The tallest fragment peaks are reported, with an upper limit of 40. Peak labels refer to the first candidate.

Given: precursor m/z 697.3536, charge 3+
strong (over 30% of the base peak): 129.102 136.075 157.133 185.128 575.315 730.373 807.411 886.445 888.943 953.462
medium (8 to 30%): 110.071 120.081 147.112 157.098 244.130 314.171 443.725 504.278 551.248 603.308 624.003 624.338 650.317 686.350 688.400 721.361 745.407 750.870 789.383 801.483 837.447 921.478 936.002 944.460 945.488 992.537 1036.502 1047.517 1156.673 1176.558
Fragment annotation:
y1: 147.112
y5: 504.278
y7: 730.373
y13++: 686.350
y14++: 750.870
y15++: 807.411
y16++: 888.943
y17++: 953.462
b2: 185.128
b3: 314.171
y1-H2O: 129.102
y5-NH3++: 244.130
y17-H2O++: 944.460
a2: 157.133
Imm-Y: 136.075
First choice: ALEYLEIARDADPESQAAK 0.90
Mods: none | Precursor mass error: +3.0 ppm | Matched intensity: 55% | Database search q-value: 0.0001 | Precursor neutral mass: 2089.039 Da | Order not fixed by the main ion series: A1-L2, I7-D12, P13-E14, S15-A18
Apparently also in the isolation window: ATNLHALEAALKSQHSPVILIAGGKDK/4 at m/z 696.40, with y6 575.315, y7 688.400, y8 801.483, b9 921.478

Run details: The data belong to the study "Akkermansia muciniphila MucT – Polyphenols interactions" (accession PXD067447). Material from Akkermansia muciniphila ATCC BAA-835 was analysed. Recorded for this sample: strain: MucT (ATCC BAA-835); material: cells; medium: basal medium; treatment: vehicle control; time: 12 h. Proteins were digested with trypsin. Acquisition: HCD on Orbitrap Exploris 480.